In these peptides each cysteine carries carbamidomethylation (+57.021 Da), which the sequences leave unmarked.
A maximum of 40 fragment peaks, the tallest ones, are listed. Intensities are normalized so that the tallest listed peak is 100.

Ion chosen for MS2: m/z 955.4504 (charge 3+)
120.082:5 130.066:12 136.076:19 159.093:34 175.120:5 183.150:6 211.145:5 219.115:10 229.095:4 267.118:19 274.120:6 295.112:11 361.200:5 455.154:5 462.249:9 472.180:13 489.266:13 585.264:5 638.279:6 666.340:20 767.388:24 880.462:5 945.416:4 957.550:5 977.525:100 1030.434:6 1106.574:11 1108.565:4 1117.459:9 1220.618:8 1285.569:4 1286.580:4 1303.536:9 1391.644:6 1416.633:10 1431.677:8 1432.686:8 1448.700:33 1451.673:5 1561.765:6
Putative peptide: YMYNKDSQSWIGGNNEPLTGFTWR (almost certain, 99%)
Modified residues: none
Elemental formula: C129H182N34O39S
Monoisotopic mass: 2863.3024 Da
Mass error: +9.4 ppm
Backbone bonds with an ion: 14 of 23
Peak assignments: 120.082 (imm(F)), 136.076 (imm(Y)), 159.093 (imm(W)), 175.120 (y(1)), 183.150 (int(PL-CO)), 211.145 (int(PL)), 229.095 (int(NN)), 267.118 (a(2)), 274.120 (int(SW)), 295.112 (b(2)), 361.200 (y(2)), 462.249 (y(3)), 489.266 (y(8) 2+), 666.340 (y(5)), 767.388 (y(6)), 880.462 (y(7)), 977.525 (y(8)), 1030.434 (b(8)), 1106.574 (y(9)), 1117.459 (b(9)), 1220.618 (y(10)), 1303.536 (b(10)), 1416.633 (b(11)), 1431.677 (y(13)-NH3), 1432.686 (y(13)-NH3 isotope), 1448.700 (y(13)), 1561.765 (y(14))

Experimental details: Species sampled: Homo sapiens. Recorded for this sample: extract: whole proteome; method: triplex SILAC (light/medium/heavy), basic reversed-phase fractionation, Q Exactive; silac mix: light DMSO, medium lenalidomide 1 uM, heavy lenalidomide 10 uM; fraction: 22. Digestion was done with trypsin. Fragmentation type: HCD.